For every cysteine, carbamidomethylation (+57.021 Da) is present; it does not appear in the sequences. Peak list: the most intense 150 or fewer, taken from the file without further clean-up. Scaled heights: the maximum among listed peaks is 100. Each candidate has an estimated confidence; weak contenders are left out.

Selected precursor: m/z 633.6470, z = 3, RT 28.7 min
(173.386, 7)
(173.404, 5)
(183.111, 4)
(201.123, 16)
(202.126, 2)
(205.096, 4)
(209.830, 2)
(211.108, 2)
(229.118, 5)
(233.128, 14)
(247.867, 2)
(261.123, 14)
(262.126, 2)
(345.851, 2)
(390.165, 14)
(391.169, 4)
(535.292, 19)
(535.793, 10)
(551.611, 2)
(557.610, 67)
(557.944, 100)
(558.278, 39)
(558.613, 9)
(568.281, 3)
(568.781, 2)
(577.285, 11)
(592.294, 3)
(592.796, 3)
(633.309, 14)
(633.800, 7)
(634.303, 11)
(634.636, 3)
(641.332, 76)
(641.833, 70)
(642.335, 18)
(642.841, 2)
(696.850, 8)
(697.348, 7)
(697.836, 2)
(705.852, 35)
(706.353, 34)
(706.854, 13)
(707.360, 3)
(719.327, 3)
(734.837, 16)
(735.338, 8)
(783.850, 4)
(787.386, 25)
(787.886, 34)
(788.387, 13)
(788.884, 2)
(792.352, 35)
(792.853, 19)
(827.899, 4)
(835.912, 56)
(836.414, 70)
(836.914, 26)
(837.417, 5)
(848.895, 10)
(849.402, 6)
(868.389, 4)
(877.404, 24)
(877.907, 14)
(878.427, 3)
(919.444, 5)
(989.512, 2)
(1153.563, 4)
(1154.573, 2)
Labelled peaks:
557.944 → y15^3+ 13C
641.332 → y12^2+
836.414 → y15^2+ 13C
641.833 → y12^2+ 13C
557.610 → y15^3+
835.912 → y15^2+
558.278 → y15^3+ 13C2
705.852 → y13^2+
706.353 → y13^2+ 13C
787.886 → y14^2+ 13C
836.914 → y15^2+ 13C2
787.386 → y14^2+
535.292 → y10^2+
642.335 → y12^2+ 13C2
201.123 → a2
390.165 → int. PYE
706.854 → y13^2+ 13C2
788.387 → y14^2+ 13C2
535.793 → y10^2+ 13C
558.613 → y15^3+ 13C3
696.850 → y13-18^2+
697.348 → y13-18^2+ 13C
837.417 → y15^2+ 13C3
229.118 → b2
391.169 → int. PYE 13C
707.360 → y13^2+ 13C3
202.126 → a2 13C
642.841 → y12^2+ 13C3
788.884 → y14^2+ 13C3
211.108 → b2-18
Best candidate: EVPYEPDAGVGDRELPR
Confidence in the match: very likely
Modified residues: none | Chemical formula: C82H127N23O29 | Precursor error: +1.1 ppm | Share of listed intensity explained: 74% | Bonds covered: 5 of 16 | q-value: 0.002 | Neutral mass: 1897.919 Da | Termini: one end was not made by the enzyme | Order taken from the database: E1-V2, P6-D7, A8-R17

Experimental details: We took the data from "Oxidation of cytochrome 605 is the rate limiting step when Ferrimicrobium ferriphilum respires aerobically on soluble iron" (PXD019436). The sample originates from Ferrimicrobium acidiphilum DSM 19497. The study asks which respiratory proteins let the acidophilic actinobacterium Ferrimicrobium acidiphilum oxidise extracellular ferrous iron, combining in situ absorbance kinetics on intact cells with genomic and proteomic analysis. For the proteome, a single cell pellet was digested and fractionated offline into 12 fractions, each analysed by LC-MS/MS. The sample was digested using trypsin. MS instrument: Orbitrap Fusion | fragmentation: HCD.